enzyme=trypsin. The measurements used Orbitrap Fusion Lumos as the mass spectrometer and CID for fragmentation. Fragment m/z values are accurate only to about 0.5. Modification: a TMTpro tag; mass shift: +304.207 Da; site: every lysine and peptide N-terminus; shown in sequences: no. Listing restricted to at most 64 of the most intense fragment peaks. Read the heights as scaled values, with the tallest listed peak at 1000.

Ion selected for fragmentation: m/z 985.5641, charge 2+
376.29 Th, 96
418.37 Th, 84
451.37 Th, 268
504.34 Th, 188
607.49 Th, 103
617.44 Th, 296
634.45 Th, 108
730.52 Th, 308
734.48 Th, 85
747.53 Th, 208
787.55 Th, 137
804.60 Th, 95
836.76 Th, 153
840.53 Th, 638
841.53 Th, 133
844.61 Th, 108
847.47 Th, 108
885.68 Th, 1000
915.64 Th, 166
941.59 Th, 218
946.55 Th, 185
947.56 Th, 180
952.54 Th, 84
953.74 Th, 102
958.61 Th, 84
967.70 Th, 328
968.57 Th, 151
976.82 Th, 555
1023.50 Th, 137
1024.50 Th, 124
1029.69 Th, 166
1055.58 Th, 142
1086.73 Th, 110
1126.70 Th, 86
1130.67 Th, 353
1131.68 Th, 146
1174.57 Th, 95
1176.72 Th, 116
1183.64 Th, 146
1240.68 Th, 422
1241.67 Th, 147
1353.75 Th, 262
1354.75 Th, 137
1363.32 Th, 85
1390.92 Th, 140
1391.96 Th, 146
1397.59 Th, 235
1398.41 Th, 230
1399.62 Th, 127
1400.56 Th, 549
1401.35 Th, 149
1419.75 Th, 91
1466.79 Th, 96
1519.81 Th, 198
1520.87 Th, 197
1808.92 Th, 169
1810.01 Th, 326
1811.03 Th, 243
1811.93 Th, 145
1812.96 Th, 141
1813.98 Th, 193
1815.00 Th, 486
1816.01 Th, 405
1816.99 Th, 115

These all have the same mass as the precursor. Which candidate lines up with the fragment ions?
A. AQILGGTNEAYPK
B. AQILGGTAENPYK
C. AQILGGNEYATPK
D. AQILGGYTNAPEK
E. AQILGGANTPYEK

(E)
Count the b and y ions that match: 13 for A, 13 for B, 14 for C, 14 for D and 20 for E.

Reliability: 0.99
Annotated peaks: 376.29: b_1 | 451.37: y_1 | 504.34: b_2 | 617.44: b_3 | 730.52: b_4 | 787.55: b_5 | 840.53: y_4 | 841.53: y_4 M+1 | 844.61: b_6 | 915.64: b_7 | 941.59: y_5 | 976.82: precursor-H2O^2 | 1029.69: b_8 | 1055.58: y_6 | 1126.70: y_7 | 1130.67: b_9 | 1131.68: b_9 M+1 | 1183.64: y_8 | 1240.68: y_9 | 1241.67: y_9 M+1 | 1353.75: y_10 | 1354.75: y_10 M+1 | 1390.92: b_11 | 1391.96: b_11 M+1 | 1466.79: y_11 | 1519.81: b_12 | 1520.87: b_12 M+1